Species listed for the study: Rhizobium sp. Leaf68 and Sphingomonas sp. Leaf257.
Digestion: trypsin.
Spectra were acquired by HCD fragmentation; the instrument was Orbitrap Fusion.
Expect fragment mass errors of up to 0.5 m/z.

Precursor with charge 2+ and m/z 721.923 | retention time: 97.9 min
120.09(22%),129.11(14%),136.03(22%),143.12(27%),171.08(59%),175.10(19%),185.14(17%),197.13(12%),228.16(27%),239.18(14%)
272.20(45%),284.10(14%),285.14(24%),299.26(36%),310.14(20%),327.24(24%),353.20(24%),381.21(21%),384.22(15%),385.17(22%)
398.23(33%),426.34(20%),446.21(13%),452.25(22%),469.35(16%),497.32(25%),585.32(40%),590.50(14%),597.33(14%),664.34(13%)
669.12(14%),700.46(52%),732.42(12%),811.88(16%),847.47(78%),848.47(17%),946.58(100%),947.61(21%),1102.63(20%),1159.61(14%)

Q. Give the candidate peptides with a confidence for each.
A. AVLGGVVFDTVIPR (very strong, 99%)

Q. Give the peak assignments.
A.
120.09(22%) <immonium F>,129.11(14%) <?>,136.03(22%) <?>,143.12(27%) <a2>,171.08(59%) <b2>,175.10(19%) <y1>,185.14(17%) <?>,197.13(12%) <?>,228.16(27%) <?>,239.18(14%) <?>
272.20(45%) <y2>,284.10(14%) <b3>,285.14(24%) <?>,299.26(36%) <?>,310.14(20%) <?>,327.24(24%) <?>,353.20(24%) <?>,381.21(21%) <b5-NH3>,384.22(15%) <?>,385.17(22%) <y3>
398.23(33%) <b5>,426.34(20%) <?>,446.21(13%) <?>,452.25(22%) <?>,469.35(16%) <a6>,497.32(25%) <b6>,585.32(40%) <y5>,590.50(14%) <?>,597.33(14%) <?>,664.34(13%) <?>
669.12(14%) <?>,700.46(52%) <y6>,732.42(12%) <?>,811.88(16%) <?>,847.47(78%) <y7>,848.47(17%) <y7+i>,946.58(100%) <y8>,947.61(21%) <y8+i>,1102.63(20%) <y10>,1159.61(14%) <y11>